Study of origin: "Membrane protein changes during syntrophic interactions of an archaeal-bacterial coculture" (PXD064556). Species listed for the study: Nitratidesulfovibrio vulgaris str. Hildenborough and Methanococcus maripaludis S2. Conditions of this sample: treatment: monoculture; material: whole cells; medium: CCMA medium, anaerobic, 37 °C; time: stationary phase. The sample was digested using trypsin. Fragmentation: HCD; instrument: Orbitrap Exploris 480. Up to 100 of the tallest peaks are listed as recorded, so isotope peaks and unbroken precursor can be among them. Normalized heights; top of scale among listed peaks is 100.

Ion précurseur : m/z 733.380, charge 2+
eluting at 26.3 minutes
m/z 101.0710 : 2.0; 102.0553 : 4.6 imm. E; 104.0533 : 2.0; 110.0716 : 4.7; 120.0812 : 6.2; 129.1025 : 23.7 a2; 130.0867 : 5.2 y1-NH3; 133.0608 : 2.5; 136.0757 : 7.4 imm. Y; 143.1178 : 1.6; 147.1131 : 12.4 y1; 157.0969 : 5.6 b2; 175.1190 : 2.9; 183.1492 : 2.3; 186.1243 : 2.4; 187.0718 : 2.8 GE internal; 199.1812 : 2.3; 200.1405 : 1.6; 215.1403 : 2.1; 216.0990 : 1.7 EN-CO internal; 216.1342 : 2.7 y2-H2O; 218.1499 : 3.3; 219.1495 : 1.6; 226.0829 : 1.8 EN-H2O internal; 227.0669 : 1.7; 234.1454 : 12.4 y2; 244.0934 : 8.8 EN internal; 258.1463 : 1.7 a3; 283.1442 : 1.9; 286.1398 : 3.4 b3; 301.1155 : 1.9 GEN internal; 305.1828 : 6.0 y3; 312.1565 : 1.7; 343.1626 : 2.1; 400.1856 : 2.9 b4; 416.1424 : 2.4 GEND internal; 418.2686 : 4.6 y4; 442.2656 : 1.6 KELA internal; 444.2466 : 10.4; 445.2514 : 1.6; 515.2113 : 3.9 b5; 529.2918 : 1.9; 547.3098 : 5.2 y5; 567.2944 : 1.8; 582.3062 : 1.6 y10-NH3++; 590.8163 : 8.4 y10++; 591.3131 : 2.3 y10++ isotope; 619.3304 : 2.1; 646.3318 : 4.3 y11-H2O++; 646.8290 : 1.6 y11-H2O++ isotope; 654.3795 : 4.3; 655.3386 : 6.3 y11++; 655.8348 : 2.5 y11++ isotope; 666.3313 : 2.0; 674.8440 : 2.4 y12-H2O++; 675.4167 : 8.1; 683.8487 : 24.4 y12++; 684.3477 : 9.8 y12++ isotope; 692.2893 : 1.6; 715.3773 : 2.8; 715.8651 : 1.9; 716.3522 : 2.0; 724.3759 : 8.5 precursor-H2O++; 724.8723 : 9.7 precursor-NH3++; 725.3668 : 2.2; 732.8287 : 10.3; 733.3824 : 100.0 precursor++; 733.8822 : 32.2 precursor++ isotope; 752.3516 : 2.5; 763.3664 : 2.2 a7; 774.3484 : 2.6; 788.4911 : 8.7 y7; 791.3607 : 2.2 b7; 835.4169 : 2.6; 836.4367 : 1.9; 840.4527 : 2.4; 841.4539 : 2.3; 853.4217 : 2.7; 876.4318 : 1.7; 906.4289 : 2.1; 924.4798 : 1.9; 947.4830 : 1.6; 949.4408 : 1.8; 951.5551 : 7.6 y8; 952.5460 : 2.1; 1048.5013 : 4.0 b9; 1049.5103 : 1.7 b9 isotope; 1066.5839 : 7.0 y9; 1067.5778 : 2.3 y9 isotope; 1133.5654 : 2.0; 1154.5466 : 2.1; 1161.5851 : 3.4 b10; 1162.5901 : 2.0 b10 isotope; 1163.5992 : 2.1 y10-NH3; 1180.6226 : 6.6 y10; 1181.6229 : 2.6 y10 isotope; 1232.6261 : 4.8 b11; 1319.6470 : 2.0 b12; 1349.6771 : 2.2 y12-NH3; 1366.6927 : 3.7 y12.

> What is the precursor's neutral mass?
By the relation M = (m/z − 1.00728) × 2, M is 1464.745 Da.

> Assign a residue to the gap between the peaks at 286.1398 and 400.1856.
Peak-to-peak difference 114.0458; matches asparagine (N), residue mass 114.0429.

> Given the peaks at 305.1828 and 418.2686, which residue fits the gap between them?
Taking the difference yields 113.0858, in agreement with leucine or isoleucine (L/I), residue mass 113.0841.

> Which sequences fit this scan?
VGENDYLKELASK
Estimated confidence: confident, 99%